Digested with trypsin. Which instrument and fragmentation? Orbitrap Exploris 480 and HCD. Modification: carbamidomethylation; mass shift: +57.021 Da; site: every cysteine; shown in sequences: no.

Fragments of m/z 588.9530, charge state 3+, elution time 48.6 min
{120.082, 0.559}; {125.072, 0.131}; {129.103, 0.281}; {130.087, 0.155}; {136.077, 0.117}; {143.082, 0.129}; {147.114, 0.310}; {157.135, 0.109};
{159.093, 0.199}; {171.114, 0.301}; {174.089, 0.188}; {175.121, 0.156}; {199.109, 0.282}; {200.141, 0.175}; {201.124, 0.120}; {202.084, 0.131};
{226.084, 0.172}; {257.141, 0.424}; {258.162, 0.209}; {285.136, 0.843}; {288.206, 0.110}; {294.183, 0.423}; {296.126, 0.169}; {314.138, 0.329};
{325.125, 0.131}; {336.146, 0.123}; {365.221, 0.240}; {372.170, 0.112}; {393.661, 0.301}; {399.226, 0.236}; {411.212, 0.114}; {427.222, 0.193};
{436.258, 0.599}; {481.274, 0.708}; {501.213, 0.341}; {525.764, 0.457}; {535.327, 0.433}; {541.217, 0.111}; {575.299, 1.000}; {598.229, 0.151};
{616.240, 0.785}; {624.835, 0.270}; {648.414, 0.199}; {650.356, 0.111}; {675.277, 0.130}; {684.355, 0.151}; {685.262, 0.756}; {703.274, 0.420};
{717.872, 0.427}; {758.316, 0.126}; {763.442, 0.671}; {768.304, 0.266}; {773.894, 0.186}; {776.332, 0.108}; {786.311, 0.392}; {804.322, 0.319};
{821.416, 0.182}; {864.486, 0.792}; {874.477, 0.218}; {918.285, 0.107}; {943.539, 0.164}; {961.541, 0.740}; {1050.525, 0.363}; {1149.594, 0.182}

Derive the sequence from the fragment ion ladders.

The neutral mass calculated from the precursor m/z 588.9530 and charge 3+ is 1763.837 Da.

y ions in order from the C-terminus, measured from water plus a proton (19.018):
y1 147.114: +128.096 = K
y2 294.183: +147.069 = F
y3 365.221: +71.038 = A
y4 436.258: +71.037 = A
y5 535.327: +99.069 = V
y6 648.414: +113.087 = L/I
y7 763.442: +115.028 = D
y8 864.486: +101.044 = T
y9 961.541: +97.055 = P
What remains between the final y ion and the whole peptide (MH+)? 803.30 = a gap, left open

b ions: N-terminus first, starting mass one proton (1.007):
b2 285.136: +284.129 = maybe F + H; order not shown
b3 372.170: +87.034 = S
b4 501.213: +129.043 = E
b5 616.240: +115.027 = D
b6 703.274: +87.034 = S
b7 804.322: +101.048 = T

The steps fix <gap 284.129>SEDSTPTDLVAAFK, where a mass stands for residues that they leave open. Each L may be isoleucine.

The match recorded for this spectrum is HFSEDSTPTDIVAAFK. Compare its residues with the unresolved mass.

284.129: HF, 284.127 by calculation
Its calculated mass is 1763.837 Da, and the precursor gives 1763.837.

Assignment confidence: firm
Fragment ions: imm F 120.082 | y1-H2O 129.103 | y1-NH3 130.087 | AA internal 143.082 | y1 147.114 | VA internal 171.114 | TP internal 199.109 | a2 257.141 | b2 285.136 | y2 294.183 | PTD-H2O internal 296.126 | PTD internal 314.138 | y3 365.221 | b3 372.170 | b7-H2O²⁺ 393.661 | DIVA internal 399.226 | PTDI internal 427.222 | y4 436.258 | y9²⁺ 481.274 | b4 501.213 | y5 535.327 | b5-H2O 598.229 | b5 616.240 | y6 648.414 | a6 675.277 | b6-H2O 685.262 | b6 703.274 | y7 763.442 | b7-H2O 786.311 | b7 804.322 | y8 864.486 | y9-H2O 943.539 | y9 961.541